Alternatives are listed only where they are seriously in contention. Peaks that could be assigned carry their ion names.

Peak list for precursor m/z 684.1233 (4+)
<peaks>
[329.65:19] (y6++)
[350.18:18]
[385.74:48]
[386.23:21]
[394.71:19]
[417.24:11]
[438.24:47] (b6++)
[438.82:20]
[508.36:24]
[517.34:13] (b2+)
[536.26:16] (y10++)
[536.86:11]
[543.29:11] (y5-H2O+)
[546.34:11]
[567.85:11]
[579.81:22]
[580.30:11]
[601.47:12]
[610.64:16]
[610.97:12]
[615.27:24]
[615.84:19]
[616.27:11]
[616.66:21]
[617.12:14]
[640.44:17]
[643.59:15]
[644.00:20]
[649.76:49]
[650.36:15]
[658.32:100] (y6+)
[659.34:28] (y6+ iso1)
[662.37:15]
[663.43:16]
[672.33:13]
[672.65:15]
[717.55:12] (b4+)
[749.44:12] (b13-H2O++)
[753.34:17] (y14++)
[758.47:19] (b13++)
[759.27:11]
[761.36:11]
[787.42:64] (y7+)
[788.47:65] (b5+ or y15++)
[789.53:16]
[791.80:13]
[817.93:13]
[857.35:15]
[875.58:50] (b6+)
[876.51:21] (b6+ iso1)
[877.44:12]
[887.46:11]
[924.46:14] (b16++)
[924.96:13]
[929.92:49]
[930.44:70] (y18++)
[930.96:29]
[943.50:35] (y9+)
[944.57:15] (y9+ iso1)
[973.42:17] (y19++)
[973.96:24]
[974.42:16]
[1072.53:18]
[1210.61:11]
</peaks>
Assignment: [TMTpro]-IVVTASPDAAGQTFQGVEPTATIR 90%
Calculated mass: 2732.4669 Da | Precursor mass error: -1.0 ppm | From protein: Tellurium resistance protein TerD (KY5_1814, A0A291Q5E9) | Position in protein: 84-107

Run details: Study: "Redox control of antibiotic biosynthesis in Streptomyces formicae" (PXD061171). Species sampled: Streptomyces formicae. Recorded for this sample: material: whole-cell biomass; medium: SFM agar; time: 5 days growth. Proteins were digested with trypsin. How were the spectra acquired? On Orbitrap Eclipse, using CID. MS2 resolution: low (0.5 m/z tolerance).